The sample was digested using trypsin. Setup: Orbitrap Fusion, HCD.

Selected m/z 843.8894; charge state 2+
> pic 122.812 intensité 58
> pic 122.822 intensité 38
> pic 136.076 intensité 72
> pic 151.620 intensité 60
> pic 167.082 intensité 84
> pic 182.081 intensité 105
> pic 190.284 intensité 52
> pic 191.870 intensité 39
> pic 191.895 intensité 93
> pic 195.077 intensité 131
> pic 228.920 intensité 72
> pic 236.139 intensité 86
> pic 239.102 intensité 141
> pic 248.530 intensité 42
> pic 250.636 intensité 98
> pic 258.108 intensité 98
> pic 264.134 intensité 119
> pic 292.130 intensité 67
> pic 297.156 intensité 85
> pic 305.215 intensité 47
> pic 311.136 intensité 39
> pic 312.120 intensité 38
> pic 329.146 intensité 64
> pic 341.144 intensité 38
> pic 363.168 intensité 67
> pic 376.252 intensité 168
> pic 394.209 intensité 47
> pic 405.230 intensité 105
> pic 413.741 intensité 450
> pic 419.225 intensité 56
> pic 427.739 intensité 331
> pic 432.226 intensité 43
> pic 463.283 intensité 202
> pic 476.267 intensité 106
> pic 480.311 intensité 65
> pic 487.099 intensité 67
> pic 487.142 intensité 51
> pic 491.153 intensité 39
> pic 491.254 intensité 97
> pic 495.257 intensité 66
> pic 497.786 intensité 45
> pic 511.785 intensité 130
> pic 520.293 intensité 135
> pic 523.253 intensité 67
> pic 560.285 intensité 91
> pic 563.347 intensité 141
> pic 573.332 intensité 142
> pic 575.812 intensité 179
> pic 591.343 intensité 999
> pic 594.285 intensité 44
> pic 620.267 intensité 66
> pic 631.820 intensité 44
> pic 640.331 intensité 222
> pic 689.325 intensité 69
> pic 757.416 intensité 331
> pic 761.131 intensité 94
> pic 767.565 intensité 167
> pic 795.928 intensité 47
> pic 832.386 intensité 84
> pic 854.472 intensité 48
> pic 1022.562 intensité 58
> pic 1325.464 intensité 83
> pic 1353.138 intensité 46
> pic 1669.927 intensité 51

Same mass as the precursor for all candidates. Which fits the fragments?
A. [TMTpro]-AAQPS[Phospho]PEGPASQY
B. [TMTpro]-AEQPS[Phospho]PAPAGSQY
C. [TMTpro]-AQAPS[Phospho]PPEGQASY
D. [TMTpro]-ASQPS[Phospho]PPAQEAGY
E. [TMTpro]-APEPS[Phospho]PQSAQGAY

D; [TMTpro]-ASQPS[Phospho]PPAQEAGY. Matched b and y ion counts: 2 for A, 2 for B, 2 for C, 6 for D and 2 for E.

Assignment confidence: firm, 99%
Labelled peaks:
- immonium Y, 136.076
- y1, 182.081
- y2, 239.102
- int(EAG), 258.108
- y3-H2O, 292.130
- int(PAQ), 297.156
- whole tag, 305.215
- int(AQE-H2O), 311.136
- int(AQE), 329.146
- b1, 376.252
- int(PPAQ), 394.209
- b2, 463.283
- int(PPAQE), 523.253
- a3, 563.347
- b3-H2O, 573.332
- b3, 591.343
- int(PPAQEA), 594.285
- y6-H2O, 620.267
- b5-H3PO4, 757.416
- y8, 832.386
- b6-H3PO4, 854.472
- b8-H3PO4, 1022.562